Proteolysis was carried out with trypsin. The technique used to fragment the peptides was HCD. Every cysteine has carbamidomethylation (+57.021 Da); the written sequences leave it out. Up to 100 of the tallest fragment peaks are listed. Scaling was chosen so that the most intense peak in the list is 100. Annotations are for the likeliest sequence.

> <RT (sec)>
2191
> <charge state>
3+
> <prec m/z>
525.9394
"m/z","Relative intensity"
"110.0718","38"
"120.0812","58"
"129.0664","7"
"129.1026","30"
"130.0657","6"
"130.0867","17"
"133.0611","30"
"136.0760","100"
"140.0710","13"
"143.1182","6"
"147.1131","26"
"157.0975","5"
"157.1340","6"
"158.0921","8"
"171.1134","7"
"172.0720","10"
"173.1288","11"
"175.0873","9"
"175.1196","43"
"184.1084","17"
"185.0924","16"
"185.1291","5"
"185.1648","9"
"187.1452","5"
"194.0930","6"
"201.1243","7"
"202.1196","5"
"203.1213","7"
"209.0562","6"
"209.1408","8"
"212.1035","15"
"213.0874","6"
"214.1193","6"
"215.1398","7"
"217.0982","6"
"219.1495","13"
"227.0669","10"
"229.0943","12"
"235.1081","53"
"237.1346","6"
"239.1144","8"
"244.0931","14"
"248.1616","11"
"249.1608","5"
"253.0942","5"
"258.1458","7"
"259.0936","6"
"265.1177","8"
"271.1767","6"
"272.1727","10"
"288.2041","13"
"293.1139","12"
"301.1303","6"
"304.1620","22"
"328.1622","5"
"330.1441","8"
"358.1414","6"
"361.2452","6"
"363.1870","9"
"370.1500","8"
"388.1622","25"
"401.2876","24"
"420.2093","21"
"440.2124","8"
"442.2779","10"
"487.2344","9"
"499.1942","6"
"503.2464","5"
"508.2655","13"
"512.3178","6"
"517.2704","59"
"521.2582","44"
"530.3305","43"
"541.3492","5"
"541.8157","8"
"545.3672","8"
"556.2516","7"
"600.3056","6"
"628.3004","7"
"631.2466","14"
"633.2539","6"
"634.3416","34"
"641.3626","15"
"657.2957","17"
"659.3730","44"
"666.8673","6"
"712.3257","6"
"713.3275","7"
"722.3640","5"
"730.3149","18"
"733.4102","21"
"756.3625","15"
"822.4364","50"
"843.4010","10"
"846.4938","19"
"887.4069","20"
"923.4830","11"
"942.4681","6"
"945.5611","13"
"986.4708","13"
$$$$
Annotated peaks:
| m/z | ion |
|---|---|
| 136.0760 | Imm-Y |
| 521.2582 | y5 |
| 110.0718 | Imm-H |
| 634.3416 | y6 |
| 129.1026 | y1-H2O |
| 147.1131 | y1 |
| 388.1622 | internal-SYH |
| 733.4102 | y7 |
| 420.2093 | y4 |
| 846.4938 | y8 |
| 730.3149 | b6 |
| 130.0867 | y1-NH3 |
| 244.0931 | b2 |
| 631.2466 | b5 |
| 945.5611 | y9 |
| 843.4010 | b7 |
| 227.0669 | b2-NH3 |
| 487.2344 | internal-SYHV |
| 363.1870 | y3 |
| 370.1500 | internal-SYH-H2O |
| 541.8157 | y10(2+) |
| 258.1458 | y2-H2O |
| 942.4681 | b8 |
| 130.0657 | y2-NH3(2+) |
| 666.8673 | y12(2+) |
| 503.2464 | y5-H2O |
Leading candidate: DQSYHVIVLTGSEK (confident)
Calculated mass: 1574.7940 Da; Precursor mass error: +1.5 ppm; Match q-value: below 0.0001; Measured neutral mass: 1574.796 Da